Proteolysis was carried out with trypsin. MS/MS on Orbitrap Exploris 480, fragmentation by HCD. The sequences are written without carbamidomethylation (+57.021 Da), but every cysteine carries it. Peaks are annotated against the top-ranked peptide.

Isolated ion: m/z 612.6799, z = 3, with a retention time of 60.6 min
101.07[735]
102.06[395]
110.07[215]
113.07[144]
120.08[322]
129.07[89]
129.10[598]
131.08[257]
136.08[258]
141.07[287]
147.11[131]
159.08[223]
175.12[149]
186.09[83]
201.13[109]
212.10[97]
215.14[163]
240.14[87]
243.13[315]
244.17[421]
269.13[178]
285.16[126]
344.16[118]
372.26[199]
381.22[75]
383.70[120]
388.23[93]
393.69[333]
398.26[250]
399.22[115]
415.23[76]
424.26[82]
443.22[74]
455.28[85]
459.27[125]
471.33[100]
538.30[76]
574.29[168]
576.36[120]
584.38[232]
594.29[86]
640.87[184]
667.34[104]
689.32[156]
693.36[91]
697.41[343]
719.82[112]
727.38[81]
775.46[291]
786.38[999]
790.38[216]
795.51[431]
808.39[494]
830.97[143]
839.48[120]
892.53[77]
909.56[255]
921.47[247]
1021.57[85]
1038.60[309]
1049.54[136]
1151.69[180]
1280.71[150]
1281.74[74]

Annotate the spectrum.
147.11 -> y1 +K; 244.17 -> y2 +P; 372.26 -> y3 +K; 471.33 -> y4 +V; 795.51 -> y7 +PNL; 398.26 -> y7++; 909.56 -> y8 +N; 455.28 -> y8++; 1038.60 -> y9 +E; 1151.69 -> y10 +I; 1280.71 -> y11 +E; 640.87 -> y11++; 697.41 -> y12++ +I; 775.46 -> y14++ +GV; 839.48 -> y15++ +Q; 159.08 -> b2 +GT; 344.16 -> b4 +QG; 443.22 -> b5 +V; 129.10 -> y1-H2O; 892.53 -> y8-NH3; 1021.57 -> y9-NH3; 830.97 -> y15-NH3++; 141.07 -> b2-H2O; 269.13 -> b3-H2O; 538.30 -> b6-H2O; 667.34 -> b7-H2O; 131.08 -> a2; 415.23 -> a5; 285.16 -> internal QGV; 399.22 -> internal GVIE; 424.26 -> internal PNLV; 101.07 -> imm Q; 102.06 -> imm E

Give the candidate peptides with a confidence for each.
GTQGVIEIENPNLVKPK
Estimated confidence: near certain, 99%
Alternatives: none in contention
Another precursor seems to contribute: EVIHDVDIQPDDAAAAR (3+), giving 175.12 -> y1; 388.23 -> y4; 459.27 -> y5; 574.29 -> y6; 594.29 -> b5; 689.32 -> y7; 693.36 -> b6; 786.38 -> y8; 808.39 -> b7; 921.47 -> b8